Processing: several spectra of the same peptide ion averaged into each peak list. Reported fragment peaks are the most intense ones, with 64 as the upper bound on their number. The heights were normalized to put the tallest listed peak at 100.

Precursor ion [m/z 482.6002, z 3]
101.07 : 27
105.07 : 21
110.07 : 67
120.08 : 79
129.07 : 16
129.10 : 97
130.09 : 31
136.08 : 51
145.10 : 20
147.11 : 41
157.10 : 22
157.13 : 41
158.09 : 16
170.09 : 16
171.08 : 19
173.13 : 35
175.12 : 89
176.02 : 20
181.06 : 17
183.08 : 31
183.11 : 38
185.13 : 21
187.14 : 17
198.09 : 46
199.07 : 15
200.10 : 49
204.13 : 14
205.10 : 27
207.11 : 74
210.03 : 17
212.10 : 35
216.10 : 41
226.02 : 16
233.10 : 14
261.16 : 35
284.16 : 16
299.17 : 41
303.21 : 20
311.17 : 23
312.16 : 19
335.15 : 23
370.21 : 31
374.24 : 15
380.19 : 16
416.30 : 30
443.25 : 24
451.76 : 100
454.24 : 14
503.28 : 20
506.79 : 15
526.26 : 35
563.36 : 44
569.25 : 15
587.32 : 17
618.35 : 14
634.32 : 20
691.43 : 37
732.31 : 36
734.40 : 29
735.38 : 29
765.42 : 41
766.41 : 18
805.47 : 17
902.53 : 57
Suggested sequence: QSISQPNQFIKR
Posterior probability: 0.99
Modified residues: none | Chemical formula: C63H104N20O19 | Monoisotopic mass: 1444.7787 Da | Protein match: Inner membrane transport protein YnfM (ynfM, P43531) | Organism: Escherichia coli | Order taken from the database: Q1-S2, I3-Q5
Matched peaks: a1 at 101.07; imm(F) at 120.08; y1-NH3 at 158.09; y1 at 175.12; b2-H2O at 198.09; b2-NH3 at 199.07; b2 at 216.10; y2 at 303.21; b3-H2O at 311.17; b3-NH3 at 312.16; y3 at 416.30; y7-NH3(2+) at 443.25; y7(2+) at 451.76; b5-H2O at 526.26; y4 at 563.36; y5 at 691.43; y6 at 805.47; y7 at 902.53

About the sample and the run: Sample: Escherichia coli. Precursors were fragmented using HCD.